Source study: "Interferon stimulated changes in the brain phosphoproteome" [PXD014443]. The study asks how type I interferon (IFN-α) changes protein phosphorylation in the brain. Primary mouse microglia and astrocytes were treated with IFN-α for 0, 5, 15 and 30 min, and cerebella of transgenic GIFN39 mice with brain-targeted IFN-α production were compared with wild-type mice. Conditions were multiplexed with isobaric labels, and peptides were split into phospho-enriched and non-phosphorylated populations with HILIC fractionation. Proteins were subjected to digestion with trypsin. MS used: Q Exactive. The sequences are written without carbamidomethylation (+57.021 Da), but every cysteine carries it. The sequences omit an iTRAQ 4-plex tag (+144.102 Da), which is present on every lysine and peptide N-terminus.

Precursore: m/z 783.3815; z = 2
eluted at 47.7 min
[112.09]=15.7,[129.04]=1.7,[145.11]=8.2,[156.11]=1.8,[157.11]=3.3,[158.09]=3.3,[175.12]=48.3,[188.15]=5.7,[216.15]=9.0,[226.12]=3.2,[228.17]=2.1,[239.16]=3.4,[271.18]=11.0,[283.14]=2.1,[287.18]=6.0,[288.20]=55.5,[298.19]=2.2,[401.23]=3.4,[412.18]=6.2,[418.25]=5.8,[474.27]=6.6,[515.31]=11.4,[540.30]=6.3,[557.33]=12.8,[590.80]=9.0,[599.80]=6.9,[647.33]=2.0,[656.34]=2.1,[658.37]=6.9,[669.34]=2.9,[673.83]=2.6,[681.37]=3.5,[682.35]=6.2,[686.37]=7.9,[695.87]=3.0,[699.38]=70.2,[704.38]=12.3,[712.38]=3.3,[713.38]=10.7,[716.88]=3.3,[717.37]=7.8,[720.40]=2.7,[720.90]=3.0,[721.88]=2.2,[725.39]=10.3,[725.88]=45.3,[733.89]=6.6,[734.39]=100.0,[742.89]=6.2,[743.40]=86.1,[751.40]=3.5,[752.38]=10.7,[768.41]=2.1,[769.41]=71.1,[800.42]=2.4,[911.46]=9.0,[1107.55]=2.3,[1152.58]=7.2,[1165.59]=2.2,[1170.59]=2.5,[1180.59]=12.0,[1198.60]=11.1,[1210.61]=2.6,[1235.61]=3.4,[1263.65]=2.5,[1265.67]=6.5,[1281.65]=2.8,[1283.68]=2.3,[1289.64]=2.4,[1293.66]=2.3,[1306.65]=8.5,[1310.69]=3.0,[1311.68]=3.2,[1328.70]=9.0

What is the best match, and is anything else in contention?
AAGGRET(ph)PQGELR - 0.99

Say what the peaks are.
y(1) = 175.12, y(2) = 288.20, y(4) = 474.27, y(6) = 699.38, b(1) = 216.15, b(2) = 287.18, b(4) = 401.23, b(5) = 557.33, b(6) = 686.37, y(1)-H2O = 157.11, y(1)-NH3 = 158.09, y(2)-NH3 = 271.18, y(6)-H2O = 681.37, y(6)-NH3 = 682.35, y(8)-H3PO4 = 911.46, b(5)-NH3 = 540.30, b(6)-NH3 = 669.34, b(7)-H3PO4 = 769.41, b(11)-H3PO4 = 1180.59, b(11)-H3PO4²⁺ = 590.80, b(12)-H3PO4 = 1293.66, a(1) = 188.15, a(6) = 658.37, p-H3PO4²⁺ = 734.39, internal PQ = 226.12, internal PQG = 283.14, internal PQGE = 412.18, Imm-R-NH3 = 112.09, intact tag = 145.11

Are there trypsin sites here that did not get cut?
1 left uncut: after R5.

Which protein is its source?
SH3 domain-binding protein 5-like (Sh3bp5l, Q99LH9), residues 7 to 19 (not unique: other genes encoding it, 1).

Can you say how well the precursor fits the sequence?
Calculated m/z 783.3813 implies an error of +0.2 ppm.

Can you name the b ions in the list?
b1, b2, b4, b5 and b6.